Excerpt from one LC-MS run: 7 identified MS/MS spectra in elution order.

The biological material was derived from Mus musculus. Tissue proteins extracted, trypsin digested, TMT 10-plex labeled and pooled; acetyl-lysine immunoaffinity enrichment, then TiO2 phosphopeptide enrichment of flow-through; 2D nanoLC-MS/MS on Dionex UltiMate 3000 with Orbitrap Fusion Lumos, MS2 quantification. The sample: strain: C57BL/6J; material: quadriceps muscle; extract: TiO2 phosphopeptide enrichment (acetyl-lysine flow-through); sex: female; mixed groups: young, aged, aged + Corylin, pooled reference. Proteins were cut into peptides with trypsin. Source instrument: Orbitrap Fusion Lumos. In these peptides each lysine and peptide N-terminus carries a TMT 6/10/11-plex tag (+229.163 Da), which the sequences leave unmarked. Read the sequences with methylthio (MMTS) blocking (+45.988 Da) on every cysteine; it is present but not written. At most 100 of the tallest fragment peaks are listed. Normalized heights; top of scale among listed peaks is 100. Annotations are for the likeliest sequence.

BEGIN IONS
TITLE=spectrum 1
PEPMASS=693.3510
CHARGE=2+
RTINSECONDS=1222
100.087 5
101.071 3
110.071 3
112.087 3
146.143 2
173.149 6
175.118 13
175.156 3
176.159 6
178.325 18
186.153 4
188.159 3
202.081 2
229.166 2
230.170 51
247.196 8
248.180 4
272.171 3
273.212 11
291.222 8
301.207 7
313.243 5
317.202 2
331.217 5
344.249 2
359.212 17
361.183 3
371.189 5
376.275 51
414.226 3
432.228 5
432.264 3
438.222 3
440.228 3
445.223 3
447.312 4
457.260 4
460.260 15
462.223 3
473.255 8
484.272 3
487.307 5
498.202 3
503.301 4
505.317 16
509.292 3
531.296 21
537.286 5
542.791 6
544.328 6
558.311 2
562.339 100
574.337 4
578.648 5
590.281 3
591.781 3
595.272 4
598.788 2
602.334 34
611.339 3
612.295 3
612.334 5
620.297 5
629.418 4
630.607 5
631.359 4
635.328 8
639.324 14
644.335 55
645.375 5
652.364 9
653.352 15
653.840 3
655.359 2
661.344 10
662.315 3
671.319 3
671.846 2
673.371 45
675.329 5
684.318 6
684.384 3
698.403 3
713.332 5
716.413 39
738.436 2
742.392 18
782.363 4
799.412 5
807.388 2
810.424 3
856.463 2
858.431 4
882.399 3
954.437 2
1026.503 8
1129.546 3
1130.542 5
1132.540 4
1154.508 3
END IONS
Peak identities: 562.339 y3 | 376.275 y1 | 230.170 whole tag | 673.371 b5 | 602.334 b4 | 531.296 b3 | 359.212 b1 | 505.317 y2 | 460.260 b2 | 544.328 y3-H2O | 645.375 a5 | 487.307 y2-H2O | 331.217 a1 | 574.337 a4 | 503.301 a3 | 432.264 a2 | 655.359 b5-H2O
Plausible peptides: {"ETAAACGEK isolated at M+2": "high, 99%"}
Modified residues: only the fixed ones | Molecular formula: C51[13C]8H100N12[15N]2O19S2 | Taxon: Mus musculus | Order not shown by the fragments: none

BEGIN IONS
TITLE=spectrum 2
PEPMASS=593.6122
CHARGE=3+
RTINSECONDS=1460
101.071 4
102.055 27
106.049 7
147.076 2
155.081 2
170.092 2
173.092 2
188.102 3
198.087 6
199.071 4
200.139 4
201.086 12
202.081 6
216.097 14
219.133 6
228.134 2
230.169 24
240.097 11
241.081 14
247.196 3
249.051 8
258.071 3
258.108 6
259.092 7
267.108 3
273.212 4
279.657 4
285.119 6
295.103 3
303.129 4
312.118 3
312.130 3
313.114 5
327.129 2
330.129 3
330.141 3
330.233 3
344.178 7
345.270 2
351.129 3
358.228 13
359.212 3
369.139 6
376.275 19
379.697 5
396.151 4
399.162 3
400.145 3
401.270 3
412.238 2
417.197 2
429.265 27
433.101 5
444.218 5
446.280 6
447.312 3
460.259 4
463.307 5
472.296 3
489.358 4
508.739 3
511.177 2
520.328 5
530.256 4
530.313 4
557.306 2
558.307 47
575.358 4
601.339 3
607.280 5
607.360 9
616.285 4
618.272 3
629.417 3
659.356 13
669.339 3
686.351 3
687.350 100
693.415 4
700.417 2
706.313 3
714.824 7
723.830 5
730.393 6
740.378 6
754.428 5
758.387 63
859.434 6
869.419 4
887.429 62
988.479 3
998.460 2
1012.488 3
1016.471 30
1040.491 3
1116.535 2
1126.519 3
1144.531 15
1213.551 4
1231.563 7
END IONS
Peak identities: 687.350 b4 | 758.387 b5 | 887.429 b6 | 558.307 b3 | 1016.471 b7 | 429.265 b2 | 102.055 imm. E | 230.169 whole tag | 1144.531 b8 | 216.097 QS internal | 241.081 EE-H2O internal | 358.228 b1 | 659.356 a4 | 201.086 AE internal | 240.097 EQ-H2O internal | 1231.563 b9 | 106.049 y1 | 259.092 EE internal | 285.119 SNT-H2O internal | 859.434 a6 | 198.087 QS-H2O internal | 740.378 b5-H2O | 202.081 SN internal | 258.108 EQ internal | 730.393 a5 | 219.133 y2 | 530.313 a3 | 303.129 SNT internal | 101.071 imm. Q | 530.256 y5-H2O | 200.139 NL-CO internal | 869.419 b6-H2O | 1213.551 b9-H2O | 988.479 a7 | 330.129 AEE internal | 669.339 b4-H2O | 330.141 QSN internal | 312.118 AEE-H2O internal | 330.233 a1 | 618.272 y6-NH3 | 312.130 QSN-H2O internal | 1126.519 b8-H2O | 188.102 QS-CO internal | 401.270 a2 | 998.460 b7-H2O | 412.238 b2-NH3 | 173.092 AE-CO internal | 1116.535 a8 | 417.197 y4-NH3 | 228.134 NL internal
Plausible peptides: {"QAEEAEEQSNTNLS": "high, 99%"}
Modified residues: only the fixed ones | Molecular formula: C68[13C]4H116N19[15N]O32 | Taxon: Mus musculus | Termini: one end was not made by the enzyme | Order not shown by the fragments: N10-N12

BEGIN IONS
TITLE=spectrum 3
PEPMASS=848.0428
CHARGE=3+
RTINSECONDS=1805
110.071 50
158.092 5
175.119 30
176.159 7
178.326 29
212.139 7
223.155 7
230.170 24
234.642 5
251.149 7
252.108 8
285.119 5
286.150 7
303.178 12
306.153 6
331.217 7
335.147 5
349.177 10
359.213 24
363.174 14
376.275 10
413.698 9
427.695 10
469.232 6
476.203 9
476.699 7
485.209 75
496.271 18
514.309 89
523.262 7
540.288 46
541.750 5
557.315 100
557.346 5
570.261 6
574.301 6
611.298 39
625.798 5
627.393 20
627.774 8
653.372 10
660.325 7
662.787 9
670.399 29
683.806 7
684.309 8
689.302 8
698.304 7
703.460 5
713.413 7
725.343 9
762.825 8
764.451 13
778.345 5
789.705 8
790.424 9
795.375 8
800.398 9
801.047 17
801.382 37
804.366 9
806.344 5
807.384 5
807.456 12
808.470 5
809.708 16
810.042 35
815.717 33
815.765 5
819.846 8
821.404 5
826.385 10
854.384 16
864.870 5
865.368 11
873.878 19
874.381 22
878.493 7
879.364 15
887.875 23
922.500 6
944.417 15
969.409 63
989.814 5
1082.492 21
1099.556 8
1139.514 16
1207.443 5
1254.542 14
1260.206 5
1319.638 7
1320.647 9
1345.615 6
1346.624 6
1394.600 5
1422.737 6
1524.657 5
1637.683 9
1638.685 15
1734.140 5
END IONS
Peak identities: 557.315 y4 | 485.209 b6++ | 969.409 b6 | 110.071 imm. H | 540.288 y4-NH3 | 611.298 b3 | 175.119 y1 | 670.399 y5 | 359.213 b1 | 230.170 whole tag | 887.875 b14-H3PO4++ | 1082.492 b7 | 496.271 b2 | 1139.514 b8 | 854.384 b5 | 944.417 b15-H3PO4++ | 1638.685 b13-H3PO4 isotope | 363.174 b4++ | 1254.542 b9 | 807.456 y6 | 826.385 a5 | 653.372 y5-NH3 | 427.695 b5++ | 1637.683 b13-H3PO4 | 476.203 b6-H2O++ | 790.424 y6-NH3 | 725.343 b4 | 252.108 NH internal | 627.774 b9++ | 331.217 a1 | 251.149 HL internal | 223.155 HL-CO internal | 476.699 b6-NH3++ | 286.150 y2-H2O | 570.261 b8++ | 306.153 b3++ | 541.750 b7++ | 1394.600 b11-H3PO4 | 158.092 y1-NH3
Plausible peptides: {"EHDNEDLGDS(+79.97)AENHLPRQ(+0.98)R": "fairly high, 90%"}
Modified residues: phosphorylation on S10 and deamidation on Q18 | Molecular formula: C97[13C]4H158N32[15N]O42P | Taxon: Mus musculus | Order not shown by the fragments: S10-N13, P16-Q18

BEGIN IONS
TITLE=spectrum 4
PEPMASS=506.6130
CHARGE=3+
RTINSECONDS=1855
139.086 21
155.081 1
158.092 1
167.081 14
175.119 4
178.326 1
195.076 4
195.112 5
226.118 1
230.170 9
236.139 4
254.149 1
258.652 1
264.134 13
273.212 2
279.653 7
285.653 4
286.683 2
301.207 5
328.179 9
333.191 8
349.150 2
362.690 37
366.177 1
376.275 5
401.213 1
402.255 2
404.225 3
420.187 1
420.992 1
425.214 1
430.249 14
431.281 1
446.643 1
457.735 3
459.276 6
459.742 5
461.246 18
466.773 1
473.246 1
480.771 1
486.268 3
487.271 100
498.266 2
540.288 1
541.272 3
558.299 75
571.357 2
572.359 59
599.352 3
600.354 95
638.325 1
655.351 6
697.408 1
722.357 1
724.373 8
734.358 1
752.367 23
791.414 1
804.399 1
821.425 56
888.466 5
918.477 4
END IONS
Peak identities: 487.271 b3 | 600.354 b4 | 558.299 y6 | 572.359 a4 | 821.425 y9 | 362.690 y8++ | 139.086 PS(-18.01)-CO internal | 461.246 y5 | 167.081 PS(-18.01) internal | 430.249 b2 | 264.134 PPS(-18.01) internal | 328.179 y7++ | 230.170 whole tag | 724.373 y8 | 333.191 y3 | 279.653 y6++ | 655.351 y7 | 459.276 a3 | 459.742 y10++ | 195.112 PP internal | 301.207 b1 | 918.477 y10 | 175.119 y1 | 541.272 y6-NH3 | 404.225 y4 | 273.212 a1 | 402.255 a2 | 540.288 y6-H2O | 638.325 y7-NH3 | 158.092 y1-NH3 | 804.399 y9-NH3 | 155.081 PG internal | 226.118 PGA internal | 697.408 b5
Plausible peptides: {"AEGIPPS(-18.01)PPGAGTR": "fairly high, 90%"}
Modified residues: dehydration on S7 | Molecular formula: C64[13C]4H109N18[15N]O20 | Taxon: Mus musculus | Order not shown by the fragments: G12-T13

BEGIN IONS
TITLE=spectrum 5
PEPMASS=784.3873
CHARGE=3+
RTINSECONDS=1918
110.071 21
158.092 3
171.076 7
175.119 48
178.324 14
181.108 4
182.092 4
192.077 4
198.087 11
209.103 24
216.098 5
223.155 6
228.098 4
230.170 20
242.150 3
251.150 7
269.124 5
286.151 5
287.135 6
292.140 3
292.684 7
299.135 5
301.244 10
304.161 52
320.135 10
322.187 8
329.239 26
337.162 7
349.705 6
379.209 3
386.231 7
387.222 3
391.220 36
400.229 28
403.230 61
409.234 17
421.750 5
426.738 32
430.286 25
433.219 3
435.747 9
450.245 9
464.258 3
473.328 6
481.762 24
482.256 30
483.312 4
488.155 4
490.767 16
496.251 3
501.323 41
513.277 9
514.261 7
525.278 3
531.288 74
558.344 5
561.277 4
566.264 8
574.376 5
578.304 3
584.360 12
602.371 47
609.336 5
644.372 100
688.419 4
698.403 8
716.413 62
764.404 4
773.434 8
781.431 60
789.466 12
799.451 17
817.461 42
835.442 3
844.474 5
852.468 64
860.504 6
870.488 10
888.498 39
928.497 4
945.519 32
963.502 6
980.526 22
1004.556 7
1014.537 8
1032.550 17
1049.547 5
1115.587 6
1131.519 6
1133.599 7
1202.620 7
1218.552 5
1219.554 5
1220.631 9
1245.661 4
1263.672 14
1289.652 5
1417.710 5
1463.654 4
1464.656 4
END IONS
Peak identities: 644.372 y5 | 531.288 y4 | 852.468 y7 | 716.413 b5 | 403.230 y3 | 781.431 y6 | 304.161 y2 | 175.119 y1 | 602.371 b4 | 817.461 b6 | 501.323 b3 | 888.498 b7 | 391.220 y6++ | 945.519 b8 | 426.738 y7++ | 482.256 y8-NH3++ | 329.239 b1 | 430.286 b2 | 481.762 y8-H2O++ | 209.103 AH internal | 980.526 y8 | 110.071 imm. H | 230.170 whole tag | 1032.550 b9 | 799.451 b6-H2O | 490.767 y8++ | 789.466 a6 | 584.360 b4-H2O | 198.087 TN-H2O internal | 301.244 a1 | 870.488 b7-H2O | 1220.631 b11 | 450.245 QAHL internal | 513.277 y4-H2O | 698.403 b5-H2O | 322.187 AHL internal | 1014.537 b9-H2O | 1133.599 b10 | 251.150 HL internal | 1004.556 a9 | 337.162 QAH internal | 1202.620 b11-H2O | 514.261 y4-NH3 | 860.504 a7 | 223.155 HL-CO internal | 963.502 y8-NH3 | 473.328 a3 | 287.135 y2-NH3 | 1115.587 b10-H2O | 574.376 a4 | 286.151 y2-H2O | 216.098 TN internal | 483.312 b3-H2O | 764.404 y6-NH3 | 688.419 a5 | 181.108 AH-CO internal | 928.497 b8-NH3 | 835.442 y7-NH3 | 242.150 LQ internal | 158.092 y1-NH3 | 379.209 HLQ internal
Plausible peptides: {"VTATNTAGSTSCQAHLQVER isolated at M+2": "high, 99%"}
Modified residues: only the fixed ones | Molecular formula: C92[13C]4H162N29[15N]O34S2 | Taxon: Mus musculus | Order not shown by the fragments: none

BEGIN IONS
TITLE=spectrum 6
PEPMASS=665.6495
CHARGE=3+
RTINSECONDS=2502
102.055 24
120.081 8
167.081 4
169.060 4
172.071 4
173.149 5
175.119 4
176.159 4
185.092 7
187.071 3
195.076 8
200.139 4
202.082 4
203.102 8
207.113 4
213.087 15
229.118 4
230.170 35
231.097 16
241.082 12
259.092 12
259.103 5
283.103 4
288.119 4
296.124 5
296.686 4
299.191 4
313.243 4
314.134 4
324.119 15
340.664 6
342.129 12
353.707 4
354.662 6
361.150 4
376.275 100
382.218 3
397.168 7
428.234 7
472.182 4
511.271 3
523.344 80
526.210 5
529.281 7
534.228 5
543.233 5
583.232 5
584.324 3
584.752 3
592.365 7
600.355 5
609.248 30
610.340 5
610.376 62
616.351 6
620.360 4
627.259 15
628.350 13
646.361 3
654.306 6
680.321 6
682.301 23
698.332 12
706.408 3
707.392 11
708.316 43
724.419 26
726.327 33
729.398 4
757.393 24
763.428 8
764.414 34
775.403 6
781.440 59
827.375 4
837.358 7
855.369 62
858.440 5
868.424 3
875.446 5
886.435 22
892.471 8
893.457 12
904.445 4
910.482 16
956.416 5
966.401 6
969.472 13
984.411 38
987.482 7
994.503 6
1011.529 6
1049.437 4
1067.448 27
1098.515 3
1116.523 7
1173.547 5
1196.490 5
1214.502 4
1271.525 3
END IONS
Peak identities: 376.275 y1 | 523.344 y2 | 610.376 y3 | 855.369 b5 | 781.440 y5 | 708.316 b4-H2O | 984.411 b6 | 230.170 whole tag | 764.414 y5-NH3 | 726.327 b4 | 609.248 b3-H2O | 1067.448 b7-H2O | 724.419 y4 | 102.055 imm. E | 757.393 b5-H3PO4 | 886.435 b6-H3PO4 | 231.097 ET internal | 910.482 y6 | 627.259 b3 | 213.087 ET-H2O internal | 628.350 b4-H3PO4 | 893.457 y6-NH3 | 259.092 EE internal | 698.332 a4 | 241.082 EE-H2O internal | 707.392 y4-NH3 | 203.102 ET-CO internal | 763.428 y5-H2O | 892.471 y6-H2O | 120.081 imm. F | 397.168 b1 | 1116.523 b8-H3PO4 | 529.281 b3-H3PO4 | 428.234 b2-H3PO4 | 592.365 y3-H2O | 987.482 b7-H3PO4 | 837.358 b5-H2O | 994.503 y7-NH3 | 966.401 b6-H2O | 1011.529 y7 | 1173.547 b9-H3PO4 | 526.210 b2 | 956.416 a6 | 259.103 GNS internal | 1196.490 b8-H2O | 202.082 NS internal | 229.118 VE internal | 1214.502 b8 | 827.375 a5 | 288.119 TEG internal | 169.060 EG-H2O internal | 172.071 GN internal | 353.707 y4-H2O++ | 296.686 y3-H2O++ | 187.071 EG internal | 706.408 y4-H2O | 1271.525 b9 | 382.218 y5-H2O++
Plausible peptides: {"S(+79.97)ETVEETEGNSFK": "high, 99%"}
Modified residues: phosphorylation on S1 | Molecular formula: C76[13C]8H134N17[15N]2O34P | Taxon: Mus musculus | Termini: one end was not made by the enzyme | Order not shown by the fragments: none

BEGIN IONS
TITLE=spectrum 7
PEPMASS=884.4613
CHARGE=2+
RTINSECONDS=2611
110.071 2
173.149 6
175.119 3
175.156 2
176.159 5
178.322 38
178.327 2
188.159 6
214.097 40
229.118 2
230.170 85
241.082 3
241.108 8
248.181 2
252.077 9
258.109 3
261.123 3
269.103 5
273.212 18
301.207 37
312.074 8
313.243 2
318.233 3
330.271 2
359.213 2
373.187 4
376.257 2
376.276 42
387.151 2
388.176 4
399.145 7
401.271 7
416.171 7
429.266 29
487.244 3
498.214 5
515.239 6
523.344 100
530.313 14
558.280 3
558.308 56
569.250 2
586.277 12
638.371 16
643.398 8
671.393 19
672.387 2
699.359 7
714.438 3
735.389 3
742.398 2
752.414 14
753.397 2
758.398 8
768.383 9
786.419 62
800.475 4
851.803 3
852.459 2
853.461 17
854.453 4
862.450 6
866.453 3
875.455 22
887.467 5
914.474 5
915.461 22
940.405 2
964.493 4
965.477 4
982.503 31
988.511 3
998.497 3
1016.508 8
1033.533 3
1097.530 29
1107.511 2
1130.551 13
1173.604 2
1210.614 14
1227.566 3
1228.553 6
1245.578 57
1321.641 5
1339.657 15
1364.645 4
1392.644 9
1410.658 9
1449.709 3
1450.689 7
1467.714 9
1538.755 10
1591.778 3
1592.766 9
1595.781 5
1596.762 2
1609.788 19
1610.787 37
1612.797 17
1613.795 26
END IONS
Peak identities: 523.344 y2 | 230.170 whole tag | 786.419 b5 | 1245.578 b9 | 558.308 b3 | 376.276 y1 | 301.207 b1 | 982.503 y6 | 429.266 b2 | 1097.530 y7 | 875.455 p-H2O++ | 915.461 b6 | 671.393 b4 | 273.212 a1 | 853.461 y5 | 638.371 y3 | 1339.657 y9 | 752.414 y4 | 530.313 a3 | 1210.614 y8 | 1130.551 b8 | 1392.644 b10 | 1467.714 y10 | 1016.508 b7 | 643.398 a4 | 401.271 a2 | 1450.689 y10-NH3 | 1228.553 b9-NH3 | 887.467 a6 | 1321.641 y9-H2O | 964.493 y6-H2O | 1364.645 a10 | 965.477 y6-NH3 | 258.109 QE internal | 988.511 a7 | 735.389 y4-NH3 | 1449.709 y10-H2O | 998.497 b7-H2O | 1227.566 b9-H2O | 229.118 ID internal
Plausible peptides: {"AQEIDQ(+0.98)TNDFK": "high, 99%"}
Modified residues: deamidation on Q6 | Molecular formula: C71[13C]8H124N16[15N]2O27 | Taxon: Mus musculus | Order not shown by the fragments: none